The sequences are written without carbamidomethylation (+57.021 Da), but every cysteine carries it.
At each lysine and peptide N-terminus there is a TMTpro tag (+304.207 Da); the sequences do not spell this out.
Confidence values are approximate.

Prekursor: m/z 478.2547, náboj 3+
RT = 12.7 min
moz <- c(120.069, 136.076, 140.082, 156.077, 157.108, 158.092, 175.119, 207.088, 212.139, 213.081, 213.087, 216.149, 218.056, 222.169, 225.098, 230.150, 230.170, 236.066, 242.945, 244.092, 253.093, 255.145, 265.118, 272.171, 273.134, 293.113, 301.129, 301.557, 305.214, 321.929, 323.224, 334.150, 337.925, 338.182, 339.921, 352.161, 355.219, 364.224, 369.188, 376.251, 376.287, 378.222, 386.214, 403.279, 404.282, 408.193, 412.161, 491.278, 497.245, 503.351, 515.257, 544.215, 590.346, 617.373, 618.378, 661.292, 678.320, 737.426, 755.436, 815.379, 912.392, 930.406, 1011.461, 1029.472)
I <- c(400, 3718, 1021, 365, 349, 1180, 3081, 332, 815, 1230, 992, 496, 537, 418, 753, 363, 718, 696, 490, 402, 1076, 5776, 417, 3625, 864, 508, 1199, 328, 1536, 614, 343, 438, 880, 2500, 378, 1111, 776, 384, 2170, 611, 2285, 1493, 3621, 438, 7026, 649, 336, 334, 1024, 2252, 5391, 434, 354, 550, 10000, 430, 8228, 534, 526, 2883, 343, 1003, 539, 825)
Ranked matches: {"VVDHYENPR": "confident, 99%"}
Molecular formula: C57[13C]7H98N16[15N]2O19
Intensity explained: 81%
Peak assignments: imm. Y (136.076); y1-H2O (157.108); y1-NH3 (158.092); y1 (175.119); int(DH-CO) (225.098); int(EN) (244.092); int(DH) (253.093); y2-NH3 (255.145); int(YE-CO) (265.118); y2 (272.171); int(HY-CO) (273.134); int(YE) (293.113); int(HY) (301.129); cleaved tag (305.214); int(VDH) (352.161); y3-NH3 (369.188); a1 (376.287); b4^2+ (378.222); y3 (386.214); b1 (404.282); y6^2+ (408.193); y4-H2O (497.245); b2 (503.351); y4 (515.257); int(HYEN) (544.215); b3 (618.378); y5-NH3 (661.292); y5 (678.320); b4-H2O (737.426); b4 (755.436); y6 (815.379); y7-H2O (912.392); y7 (930.406); y8-H2O (1011.461); y8 (1029.472)

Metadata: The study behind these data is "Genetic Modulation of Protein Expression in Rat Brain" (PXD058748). The biological material was derived from Rattus norvegicus. The sample: material: whole brain. For digestion, trypsin was used. The measurements used Orbitrap Fusion as the mass spectrometer and HCD for fragmentation.